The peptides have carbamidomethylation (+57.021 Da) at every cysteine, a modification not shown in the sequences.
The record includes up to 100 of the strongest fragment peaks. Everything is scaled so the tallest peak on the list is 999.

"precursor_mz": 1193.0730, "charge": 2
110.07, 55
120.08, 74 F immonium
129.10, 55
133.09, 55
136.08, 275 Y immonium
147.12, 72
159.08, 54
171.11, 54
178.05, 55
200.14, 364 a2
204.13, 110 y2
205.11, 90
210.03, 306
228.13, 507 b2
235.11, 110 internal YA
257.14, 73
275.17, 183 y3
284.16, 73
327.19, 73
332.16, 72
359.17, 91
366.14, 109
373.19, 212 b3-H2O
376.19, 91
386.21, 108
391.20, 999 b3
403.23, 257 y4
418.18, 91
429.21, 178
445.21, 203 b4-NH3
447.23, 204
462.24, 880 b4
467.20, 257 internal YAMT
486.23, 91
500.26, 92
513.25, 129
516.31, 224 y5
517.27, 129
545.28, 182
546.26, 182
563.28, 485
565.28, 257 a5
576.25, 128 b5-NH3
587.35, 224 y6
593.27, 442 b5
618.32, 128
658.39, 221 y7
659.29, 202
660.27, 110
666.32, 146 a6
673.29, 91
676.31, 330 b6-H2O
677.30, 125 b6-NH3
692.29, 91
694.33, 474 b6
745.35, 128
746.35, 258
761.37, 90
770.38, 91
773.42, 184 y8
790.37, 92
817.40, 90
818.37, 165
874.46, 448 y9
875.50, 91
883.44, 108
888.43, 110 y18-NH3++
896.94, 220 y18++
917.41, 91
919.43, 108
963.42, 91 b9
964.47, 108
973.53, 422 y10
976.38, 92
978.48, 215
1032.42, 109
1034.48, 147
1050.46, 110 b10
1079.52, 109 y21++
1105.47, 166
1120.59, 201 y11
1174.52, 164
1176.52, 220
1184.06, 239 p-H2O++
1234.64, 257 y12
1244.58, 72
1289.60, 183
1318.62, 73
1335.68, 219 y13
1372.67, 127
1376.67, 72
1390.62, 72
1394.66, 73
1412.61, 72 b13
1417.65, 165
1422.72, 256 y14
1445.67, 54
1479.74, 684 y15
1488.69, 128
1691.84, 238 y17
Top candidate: NLYAMTPDGSTNFVTDAALQAGK
Probability correct: 0.99
PTMs: none
Molecular formula: C103H161N27O36S
Intensity explained: 59%
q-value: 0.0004
Order not fixed by the main ion series: N1-L2, P7-D8, G22-K23

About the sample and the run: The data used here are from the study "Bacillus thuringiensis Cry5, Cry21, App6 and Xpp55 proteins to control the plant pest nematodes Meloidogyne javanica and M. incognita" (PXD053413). The analysed material came from Bacillus thuringiensis. Protease used: trypsin. Tandem mass spectra were obtained on TripleTOF 6600.